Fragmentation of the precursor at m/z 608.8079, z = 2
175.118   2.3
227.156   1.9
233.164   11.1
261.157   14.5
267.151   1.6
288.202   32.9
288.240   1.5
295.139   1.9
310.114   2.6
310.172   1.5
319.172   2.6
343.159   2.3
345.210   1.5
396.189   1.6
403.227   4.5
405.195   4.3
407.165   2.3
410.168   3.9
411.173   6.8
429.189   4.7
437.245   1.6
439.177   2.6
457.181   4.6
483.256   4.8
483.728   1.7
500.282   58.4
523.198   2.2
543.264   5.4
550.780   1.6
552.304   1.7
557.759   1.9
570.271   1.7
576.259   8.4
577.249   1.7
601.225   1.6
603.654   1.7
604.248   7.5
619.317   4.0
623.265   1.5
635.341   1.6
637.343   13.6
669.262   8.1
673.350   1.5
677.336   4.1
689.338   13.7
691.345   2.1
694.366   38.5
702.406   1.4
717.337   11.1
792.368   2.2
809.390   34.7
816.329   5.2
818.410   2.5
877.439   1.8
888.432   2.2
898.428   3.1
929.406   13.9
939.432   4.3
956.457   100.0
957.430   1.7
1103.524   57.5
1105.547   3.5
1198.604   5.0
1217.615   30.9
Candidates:
* IFFDGHPDLR (99%)
Modifications: none; Monoisotopic mass: 1215.6037 Da; Intensity explained: 77%; Cleavages seen: 9 of 9; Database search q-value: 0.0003; Protein match: NADH-quinone oxidoreductase subunit C (nuoC, Q9A6X2); Protein positions: 121-130; Cleavage: one end was not made by the enzyme; Order not fixed by the main ion series: none
Fragment ions:
175.118   2.3 = y1
227.156   1.9 = ?
233.164   11.1 = a2
261.157   14.5 = b2
267.151   1.6 = ?
288.202   32.9 = y2
288.240   1.5 = ?
295.139   1.9 = ?
310.114   2.6 = internal-DGH
310.172   1.5 = y5-H2O(2+)
319.172   2.6 = y5(2+)
343.159   2.3 = ?
345.210   1.5 = ?
396.189   1.6 = y7-H2O(2+)
403.227   4.5 = y3
405.195   4.3 = y7(2+)
407.165   2.3 = internal-DGHP
410.168   3.9 = internal-FFD
411.173   6.8 = ?
429.189   4.7 = ?
437.245   1.6 = ?
439.177   2.6 = ?
457.181   4.6 = internal-FDGH
483.256   4.8 = y4-NH3
483.728   1.7 = ?
500.282   58.4 = y4
523.198   2.2 = ?
543.264   5.4 = y9-H2O(2+)
550.780   1.6 = ?
552.304   1.7 = ?
557.759   1.9 = ?
570.271   1.7 = ?
576.259   8.4 = ?
577.249   1.7 = ?
601.225   1.6 = ?
603.654   1.7 = ?
604.248   7.5 = ?
619.317   4.0 = ?
623.265   1.5 = ?
635.341   1.6 = ?
637.343   13.6 = y5
669.262   8.1 = ?
673.350   1.5 = ?
677.336   4.1 = y6-NH3
689.338   13.7 = a6
691.345   2.1 = ?
694.366   38.5 = y6
702.406   1.4 = ?
717.337   11.1 = b6
792.368   2.2 = y7-NH3
809.390   34.7 = y7
816.329   5.2 = ?
818.410   2.5 = ?
877.439   1.8 = ?
888.432   2.2 = ?
898.428   3.1 = ?
929.406   13.9 = b8
939.432   4.3 = y8-NH3
956.457   100.0 = y8
957.430   1.7 = ?
1103.524   57.5 = y9
1105.547   3.5 = ?
1198.604   5.0 = ?
1217.615   30.9 = ?

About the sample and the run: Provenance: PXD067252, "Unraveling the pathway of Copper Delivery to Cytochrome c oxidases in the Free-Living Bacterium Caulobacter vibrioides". The sample originates from Caulobacter vibrioides NA1000. Experimental condition: strain: NA1000; material: whole cells. Proteins were subjected to digestion with trypsin. Source instrument: timsTOF Pro.